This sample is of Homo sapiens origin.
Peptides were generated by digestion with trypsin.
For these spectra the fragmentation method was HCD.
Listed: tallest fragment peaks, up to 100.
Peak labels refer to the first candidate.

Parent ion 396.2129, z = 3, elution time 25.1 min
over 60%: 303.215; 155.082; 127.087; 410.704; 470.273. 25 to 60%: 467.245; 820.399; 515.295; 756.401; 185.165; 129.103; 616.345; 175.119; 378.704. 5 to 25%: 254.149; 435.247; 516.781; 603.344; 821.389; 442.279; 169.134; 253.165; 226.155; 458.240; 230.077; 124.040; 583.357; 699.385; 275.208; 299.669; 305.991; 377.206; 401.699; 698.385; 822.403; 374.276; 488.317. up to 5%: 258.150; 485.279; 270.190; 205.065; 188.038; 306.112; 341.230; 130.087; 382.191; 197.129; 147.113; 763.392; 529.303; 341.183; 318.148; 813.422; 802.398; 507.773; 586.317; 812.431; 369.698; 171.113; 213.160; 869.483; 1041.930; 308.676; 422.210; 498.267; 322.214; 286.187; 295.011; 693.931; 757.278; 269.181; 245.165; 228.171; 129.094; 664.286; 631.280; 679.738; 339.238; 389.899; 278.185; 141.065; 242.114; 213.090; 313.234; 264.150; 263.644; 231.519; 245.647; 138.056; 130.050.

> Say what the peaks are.
175.119 (y1); 303.215 (y2); 515.295 (y4); 258.150 (y4²⁺); 616.345 (y5); 308.676 (y5²⁺); 382.191 (y6²⁺); 820.399 (y7); 410.704 (y7²⁺); 467.245 (y8²⁺); 516.781 (y9²⁺); 377.206 (y10³⁺); 155.082 (b2); 254.149 (b3); 286.187 (y2-NH3); 498.267 (y4-NH3); 299.669 (y5-H2O²⁺); 756.401 (y7-CH4SO); 802.398 (y7-H2O); 378.704 (y7-CH4SO²⁺); 401.699 (y7-H2O²⁺); 869.483 (y8-CH4SO); 435.247 (y8-CH4SO²⁺); 458.240 (y8-H2O²⁺); 507.773 (y9-H2O²⁺); 127.087 (a2); 226.155 (a3); 169.134 (internal PV-CO); 171.113 (internal IG); 185.165 (internal VI-CO); 197.129 (internal PV); 205.065 (internal GM[Oxidation]); 213.160 (internal VI); 306.112 (internal GM[Oxidation]T); 318.148 (internal IGM[Oxidation]); 341.183 (internal PDK)

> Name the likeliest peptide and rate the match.
GPVIGM[Oxidation]TPDKR, probability 99%